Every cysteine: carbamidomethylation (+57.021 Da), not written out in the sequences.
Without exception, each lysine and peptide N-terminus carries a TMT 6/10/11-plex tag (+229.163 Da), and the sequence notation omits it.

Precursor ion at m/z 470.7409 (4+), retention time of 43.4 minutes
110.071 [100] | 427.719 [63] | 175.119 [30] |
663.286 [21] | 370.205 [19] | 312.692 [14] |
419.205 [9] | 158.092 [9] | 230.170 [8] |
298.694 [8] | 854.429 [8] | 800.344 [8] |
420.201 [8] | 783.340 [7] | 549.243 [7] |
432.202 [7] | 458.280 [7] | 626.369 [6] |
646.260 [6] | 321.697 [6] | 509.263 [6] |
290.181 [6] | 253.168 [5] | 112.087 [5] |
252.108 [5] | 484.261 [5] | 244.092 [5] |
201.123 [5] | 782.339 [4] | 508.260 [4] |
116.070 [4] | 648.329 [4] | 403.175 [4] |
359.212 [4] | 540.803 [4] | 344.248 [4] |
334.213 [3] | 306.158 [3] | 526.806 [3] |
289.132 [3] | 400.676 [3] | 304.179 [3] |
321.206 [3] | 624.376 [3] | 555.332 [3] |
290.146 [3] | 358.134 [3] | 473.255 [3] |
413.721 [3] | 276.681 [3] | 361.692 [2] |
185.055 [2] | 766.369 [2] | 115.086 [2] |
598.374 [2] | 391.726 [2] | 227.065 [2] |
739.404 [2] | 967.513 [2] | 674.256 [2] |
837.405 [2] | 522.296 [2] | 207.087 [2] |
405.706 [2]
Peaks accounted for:
175.119 y1
306.158 y2
420.201 y3
549.243 y4
663.286 y5
800.344 y6
400.676 y6^2
624.376 b3
312.692 b3^2
739.404 b4
370.205 b4^2
854.429 b5
427.719 b5^2
967.513 b6
484.261 b6^2
540.803 b7^2
158.092 y1-NH3
289.132 y2-NH3
403.175 y3-NH3
646.260 y5-NH3
782.339 y6-H2O
304.179 b3-NH3^2
361.692 b4-NH3^2
837.405 b5-NH3
419.205 b5-NH3^2
244.092 NE internal
252.108 HN internal
358.134 NEN internal
110.071 Imm-H
112.087 Imm-R-NH3
230.170 cleaved tag
Likeliest peptide: RTHN(deam)DIIHNENMR
ID confidence: firm
Alternatives: none close
Mods: deamidation on N4
Formula: C74[13C]4H127N26[15N]O25S
Precursor mass error: +1.2 ppm
Explained intensity: 74%
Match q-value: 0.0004
From protein: Ezrin (EZR, P15311)
Residues: 547-559
Observed mass: 1878.934 Da
Residues whose order the peaks leave open: R1-H3

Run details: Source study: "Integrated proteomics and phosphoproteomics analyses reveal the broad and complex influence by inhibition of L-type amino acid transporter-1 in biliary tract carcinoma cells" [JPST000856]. The material is from Homo sapiens. Experimental condition: strain: KKU-213; material: biliary tract cancer cells; extract: whole proteome. The peptides come from proteins digested with trypsin. Acquisition instrument: Q Exactive.